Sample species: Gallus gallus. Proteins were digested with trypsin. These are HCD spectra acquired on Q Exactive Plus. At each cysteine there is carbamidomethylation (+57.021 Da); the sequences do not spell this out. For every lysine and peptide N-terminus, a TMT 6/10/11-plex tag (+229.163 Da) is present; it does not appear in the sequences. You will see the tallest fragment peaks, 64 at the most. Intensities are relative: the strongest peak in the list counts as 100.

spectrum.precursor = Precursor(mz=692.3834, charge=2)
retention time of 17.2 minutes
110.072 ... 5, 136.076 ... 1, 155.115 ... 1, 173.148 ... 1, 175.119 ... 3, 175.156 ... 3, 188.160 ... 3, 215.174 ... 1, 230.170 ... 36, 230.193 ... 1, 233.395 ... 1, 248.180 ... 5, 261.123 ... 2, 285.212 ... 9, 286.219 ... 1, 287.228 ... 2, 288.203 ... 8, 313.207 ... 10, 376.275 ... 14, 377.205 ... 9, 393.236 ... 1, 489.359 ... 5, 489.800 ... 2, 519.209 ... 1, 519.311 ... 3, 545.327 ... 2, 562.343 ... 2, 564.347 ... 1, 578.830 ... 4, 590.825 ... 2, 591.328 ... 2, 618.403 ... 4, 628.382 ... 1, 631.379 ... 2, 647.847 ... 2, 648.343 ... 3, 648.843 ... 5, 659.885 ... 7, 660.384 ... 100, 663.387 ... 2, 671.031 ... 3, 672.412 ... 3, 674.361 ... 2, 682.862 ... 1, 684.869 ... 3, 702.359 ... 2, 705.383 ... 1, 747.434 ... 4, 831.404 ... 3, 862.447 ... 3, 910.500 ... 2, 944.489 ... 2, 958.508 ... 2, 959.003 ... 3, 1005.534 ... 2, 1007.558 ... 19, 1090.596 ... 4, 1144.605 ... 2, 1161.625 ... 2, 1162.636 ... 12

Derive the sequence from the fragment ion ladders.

The precursor ion (m/z 692.3834, charge 2+) has a neutral mass of 1382.752 Da.

The y ions, taken from the C-terminus, build up from water plus a proton (19.018):
y1 376.275: +357.257 = K(+229.16)
y2 489.359: +113.084 = L/I
y3 618.403: +129.044 = E
y4 747.434: +129.031 = E
y5 910.500: +163.066 = Y
y6 1007.558: +97.058 = P
Step from the last y ion to MH+: 376.20 = M(+15.99) with the terminal +229.16

The peptide matched here is M[+15.9949]PYEEIK; its mass is calculated as 1382.752 Da. The steps do not tell L from I, so the letters chosen there are not shown by the ladders.

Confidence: secure
Peak annotations: [(376.275, "y1"), (489.359, "y2"), (618.403, "y3"), (747.434, "y4"), (910.500, "y5"), (1007.558, "y6"), (377.205, "b1"), (702.359, "b4-CH4SO"), (831.404, "b5-CH4SO"), (944.489, "b6-CH4SO"), (660.384, "prec-CH4SO^2"), (136.076, "immonium Y"), (230.170, "whole tag")]